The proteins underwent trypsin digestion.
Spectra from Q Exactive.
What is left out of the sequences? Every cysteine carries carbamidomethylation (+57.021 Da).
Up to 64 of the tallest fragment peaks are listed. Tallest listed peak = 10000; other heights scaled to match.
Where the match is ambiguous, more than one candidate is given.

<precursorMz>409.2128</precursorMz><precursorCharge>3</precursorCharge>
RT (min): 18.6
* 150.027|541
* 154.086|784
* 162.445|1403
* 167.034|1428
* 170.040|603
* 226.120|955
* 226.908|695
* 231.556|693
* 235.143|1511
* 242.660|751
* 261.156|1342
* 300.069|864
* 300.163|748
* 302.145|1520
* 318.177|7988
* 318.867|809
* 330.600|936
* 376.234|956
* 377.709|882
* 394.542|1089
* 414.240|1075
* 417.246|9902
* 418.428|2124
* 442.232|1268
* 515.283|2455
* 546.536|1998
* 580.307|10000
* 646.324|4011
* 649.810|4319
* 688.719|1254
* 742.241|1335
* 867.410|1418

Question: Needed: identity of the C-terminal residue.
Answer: The residue is lysine (K).

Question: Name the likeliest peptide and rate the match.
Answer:
  TKEGVMYVGNK - 0.99

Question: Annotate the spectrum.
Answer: 261.156 is y2, 318.177 is y3, 417.246 is y4, 580.307 is y5, 515.283 is b5, 646.324 is b6

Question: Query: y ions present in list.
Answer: y2, y3, y4 and y5.

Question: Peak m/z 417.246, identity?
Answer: The peak at m/z 417.246 comes from y4, that is, the last 4 residues (VGNK), charge 1+.